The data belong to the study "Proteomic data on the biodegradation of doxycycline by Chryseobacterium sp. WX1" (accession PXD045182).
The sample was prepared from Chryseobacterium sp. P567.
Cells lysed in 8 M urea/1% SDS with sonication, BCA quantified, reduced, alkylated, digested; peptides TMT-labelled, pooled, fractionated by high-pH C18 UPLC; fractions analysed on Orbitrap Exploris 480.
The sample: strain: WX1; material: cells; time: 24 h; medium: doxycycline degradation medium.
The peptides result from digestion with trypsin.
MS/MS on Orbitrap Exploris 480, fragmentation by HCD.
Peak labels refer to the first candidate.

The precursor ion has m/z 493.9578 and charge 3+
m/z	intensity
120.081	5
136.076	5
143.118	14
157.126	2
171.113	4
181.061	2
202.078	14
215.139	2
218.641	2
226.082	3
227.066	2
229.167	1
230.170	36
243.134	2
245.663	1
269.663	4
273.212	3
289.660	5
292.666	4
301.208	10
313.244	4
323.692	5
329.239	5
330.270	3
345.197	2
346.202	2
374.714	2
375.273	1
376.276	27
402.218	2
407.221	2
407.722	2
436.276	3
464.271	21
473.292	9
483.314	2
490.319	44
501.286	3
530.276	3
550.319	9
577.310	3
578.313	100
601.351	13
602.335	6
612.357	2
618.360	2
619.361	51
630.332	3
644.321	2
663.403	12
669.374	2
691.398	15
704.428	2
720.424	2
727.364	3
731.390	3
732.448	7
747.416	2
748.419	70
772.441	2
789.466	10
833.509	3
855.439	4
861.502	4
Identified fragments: y1 at 376.28; y2 at 490.32; y2++ at 245.66; y3 at 619.36; y4 at 732.45; y5 at 789.47; b1 at 301.21; b2 at 464.27; b3 at 578.31; b4 at 691.40; b5 at 748.42; b6 at 861.50; y2-NH3 at 473.29; y3-H2O at 601.35; y3-NH3 at 602.34; y5-NH3 at 772.44; b5-NH3 at 731.39; a1 at 273.21; a2 at 436.28; a3 at 550.32; a4 at 663.40; a5 at 720.42; a6 at 833.51; internal-IG-CO at 143.12; internal-IG at 171.11; internal-IE-CO at 215.14; internal-IE at 243.13; immonium Y at 136.08; cleaved tag at 230.17
Call: (+229.16)-AYNIGIENK(+229.16)
Confidence: high
Alternatives: none close
PTMs: a TMT 6/10/11-plex tag on the N-terminus and a TMT 6/10/11-plex tag on K9
Calculated mass: 1478.8499 Da
Backbone bonds with an ion: 8 of 8
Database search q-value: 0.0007
Observed mass: 1478.852 Da
Order not fixed by the main ion series: none